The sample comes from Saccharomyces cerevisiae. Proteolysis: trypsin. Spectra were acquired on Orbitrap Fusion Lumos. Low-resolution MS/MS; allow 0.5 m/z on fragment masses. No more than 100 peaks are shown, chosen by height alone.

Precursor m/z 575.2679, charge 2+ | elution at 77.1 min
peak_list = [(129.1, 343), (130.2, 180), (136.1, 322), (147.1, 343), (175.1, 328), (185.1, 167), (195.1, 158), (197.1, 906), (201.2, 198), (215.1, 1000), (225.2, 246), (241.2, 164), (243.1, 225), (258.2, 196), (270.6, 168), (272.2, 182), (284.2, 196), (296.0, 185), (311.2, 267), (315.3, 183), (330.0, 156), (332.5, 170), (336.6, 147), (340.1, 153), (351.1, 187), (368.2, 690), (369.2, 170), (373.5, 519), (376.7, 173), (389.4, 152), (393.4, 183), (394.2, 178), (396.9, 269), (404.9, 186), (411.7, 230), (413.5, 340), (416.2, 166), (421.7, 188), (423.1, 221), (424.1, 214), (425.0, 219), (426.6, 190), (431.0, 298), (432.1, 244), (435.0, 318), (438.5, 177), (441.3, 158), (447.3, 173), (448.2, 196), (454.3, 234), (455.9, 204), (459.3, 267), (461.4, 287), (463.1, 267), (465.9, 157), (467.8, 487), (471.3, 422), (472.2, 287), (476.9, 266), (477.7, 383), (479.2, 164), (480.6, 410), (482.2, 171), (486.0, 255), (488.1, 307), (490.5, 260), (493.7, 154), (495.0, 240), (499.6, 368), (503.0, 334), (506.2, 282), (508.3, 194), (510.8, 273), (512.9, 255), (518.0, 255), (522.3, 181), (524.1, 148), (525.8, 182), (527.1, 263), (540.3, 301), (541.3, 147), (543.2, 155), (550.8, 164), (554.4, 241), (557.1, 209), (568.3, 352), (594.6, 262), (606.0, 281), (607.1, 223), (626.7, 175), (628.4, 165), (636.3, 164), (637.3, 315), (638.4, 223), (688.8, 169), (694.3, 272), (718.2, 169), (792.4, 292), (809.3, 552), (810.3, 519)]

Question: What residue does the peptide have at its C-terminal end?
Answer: The residue is lysine (K).

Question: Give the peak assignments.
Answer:
y1-H2O	129.1
y1	147.1
a2	215.1
b2-H2O	225.2
b2	243.1
y6++	368.2
y4-NH3 or y8++	454.3
y4	471.3
y5-H3PO4	540.3
y6-H3PO4	637.3
y7 or b8-H3PO4	792.4

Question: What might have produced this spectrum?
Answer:
1. EIDGPS(ph)PNIK (very high, 99%)

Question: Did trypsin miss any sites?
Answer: There are none.

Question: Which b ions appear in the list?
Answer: b2.